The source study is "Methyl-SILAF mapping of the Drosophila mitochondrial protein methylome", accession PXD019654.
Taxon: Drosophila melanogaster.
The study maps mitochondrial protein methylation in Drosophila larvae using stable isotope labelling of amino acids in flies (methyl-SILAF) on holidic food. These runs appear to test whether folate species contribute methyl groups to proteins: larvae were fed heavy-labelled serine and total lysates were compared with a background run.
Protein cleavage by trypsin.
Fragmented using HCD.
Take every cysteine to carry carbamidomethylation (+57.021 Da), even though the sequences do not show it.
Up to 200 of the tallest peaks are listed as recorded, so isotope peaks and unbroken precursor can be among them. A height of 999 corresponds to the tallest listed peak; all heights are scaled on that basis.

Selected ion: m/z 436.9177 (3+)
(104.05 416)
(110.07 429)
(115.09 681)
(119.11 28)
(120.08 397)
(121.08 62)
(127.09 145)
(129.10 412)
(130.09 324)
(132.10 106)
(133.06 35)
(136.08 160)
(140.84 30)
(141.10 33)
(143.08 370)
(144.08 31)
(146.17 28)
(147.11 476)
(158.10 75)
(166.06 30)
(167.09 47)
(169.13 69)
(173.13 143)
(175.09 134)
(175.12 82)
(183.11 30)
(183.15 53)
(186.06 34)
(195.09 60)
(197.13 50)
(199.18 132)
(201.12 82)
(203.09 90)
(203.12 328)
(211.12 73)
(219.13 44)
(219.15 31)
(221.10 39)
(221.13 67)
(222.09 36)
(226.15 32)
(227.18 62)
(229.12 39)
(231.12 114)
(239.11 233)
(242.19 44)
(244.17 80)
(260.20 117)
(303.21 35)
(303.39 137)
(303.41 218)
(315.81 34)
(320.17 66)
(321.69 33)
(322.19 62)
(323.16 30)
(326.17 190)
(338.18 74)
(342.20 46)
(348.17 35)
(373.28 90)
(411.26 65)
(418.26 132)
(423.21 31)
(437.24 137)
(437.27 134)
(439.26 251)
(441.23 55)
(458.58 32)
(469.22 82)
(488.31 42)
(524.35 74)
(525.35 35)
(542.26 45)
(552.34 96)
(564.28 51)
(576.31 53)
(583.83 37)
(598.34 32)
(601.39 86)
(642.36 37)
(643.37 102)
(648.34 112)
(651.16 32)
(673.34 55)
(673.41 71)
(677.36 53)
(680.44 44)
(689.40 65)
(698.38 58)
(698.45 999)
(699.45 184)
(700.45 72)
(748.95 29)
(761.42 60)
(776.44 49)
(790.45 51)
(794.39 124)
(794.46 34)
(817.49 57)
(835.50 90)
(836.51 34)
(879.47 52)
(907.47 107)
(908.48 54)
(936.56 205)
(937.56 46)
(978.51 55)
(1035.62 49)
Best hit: AAMVTHPLDLIK (strong, 95%)
Theoretical neutral mass: 1307.7271 Da; Share of listed intensity explained: 64%; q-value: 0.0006; Measured neutral mass: 1307.731 Da; Specificity: one end was not made by the enzyme; Residues whose order the peaks leave open: none
Fragment matches: 147.11 is y1, 260.20 is y2, 373.28 is y3, 488.31 is y4, 601.39 is y5, 698.45 is y6, 835.50 is y7, 418.26 is y7^2, 936.56 is y8, 1035.62 is y9, 583.83 is y10^2, 143.08 is b2, 129.10 is y1-H2O, 130.09 is y1-NH3, 242.19 is y2-H2O, 680.44 is y6-H2O, 817.49 is y7-H2O, 115.09 is a2, 173.13 is internal VT-CO, 175.09 is internal AM-CO, 183.11 is internal VT-H2O, 199.18 is internal LI-CO, 201.12 is internal VT, 203.09 is internal AM, 203.12 is internal MV-CO, 211.12 is internal TH-CO, 221.10 is internal TH-H2O, 227.18 is internal LI, 229.12 is internal LD, 231.12 is internal MV, 239.11 is internal TH, 320.17 is internal VTH-H2O, 326.17 is internal PLD, 338.18 is internal VTH, 342.20 is internal LDL, 439.26 is internal PLDL, 469.22 is internal MVTH, 552.34 is internal PLDLI, 104.05 is immonium M, 110.07 is immonium H, 144.08 is b2 M+1, 699.45 is y6 M+1, 700.45 is y6 M+2, 836.51 is y7 M+1, 937.56 is y8 M+1